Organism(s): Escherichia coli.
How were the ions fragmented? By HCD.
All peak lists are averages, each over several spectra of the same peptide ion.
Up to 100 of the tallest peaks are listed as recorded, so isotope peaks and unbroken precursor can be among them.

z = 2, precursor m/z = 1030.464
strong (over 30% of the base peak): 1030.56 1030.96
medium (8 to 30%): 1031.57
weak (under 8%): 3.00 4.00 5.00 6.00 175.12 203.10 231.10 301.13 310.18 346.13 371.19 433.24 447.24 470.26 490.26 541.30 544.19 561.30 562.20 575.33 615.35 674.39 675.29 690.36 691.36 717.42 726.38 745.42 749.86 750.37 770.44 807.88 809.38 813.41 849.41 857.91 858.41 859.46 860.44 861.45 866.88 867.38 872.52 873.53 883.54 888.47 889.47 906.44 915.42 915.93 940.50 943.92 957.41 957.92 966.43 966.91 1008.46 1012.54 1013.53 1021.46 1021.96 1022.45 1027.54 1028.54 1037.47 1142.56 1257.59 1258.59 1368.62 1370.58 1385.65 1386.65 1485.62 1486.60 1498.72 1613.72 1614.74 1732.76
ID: TEDTDLQDDSHIDKHYK
Chance of being right: 0.99
Mods: none
Elemental formula: C86H130N24O35
Calculated mass: 2058.9130 Da
Protein: Na(+)/H(+) antiporter NhaB (nhaB, P0AFA7)
Position in protein: 173-189
Taxon: Escherichia coli
Order not fixed by the main ion series: T1-E2, T4-D5, H11-I12
Fragment ions: 203.10 [a2], 231.10 [b2], 301.13 [internal-HY], 310.18 [y2], 346.13 [b3], 447.24 [y3], 544.19 [b5-H2O], 562.20 [b5], 575.33 [y4], 675.29 [b6], 690.36 [y5], 691.36 [y5 M+1], 749.86 [y12^2], 750.37 [y12^2 M+1], 857.91 [y14^2], 858.41 [y14^2 M+1], 866.88 [b15-H2O^2], 867.38 [b15-H2O^2 M+1], 915.42 [y15^2], 915.93 [y15^2 M+1], 940.50 [y7], 957.41 [b16^2], 957.92 [b16^2 M+1], 1021.46 [parent-H2O^2], 1021.96 [parent-H2O^2 M+1], 1022.45 [parent-H2O^2 M+2], 1027.54 [y8], 1028.54 [y8 M+1], 1142.56 [y9], 1257.59 [y10], 1258.59 [y10 M+1], 1368.62 [y11-NH3], 1370.58 [b12], 1385.65 [y11], 1386.65 [y11 M+1], 1498.72 [y12], 1732.76 [b15-H2O]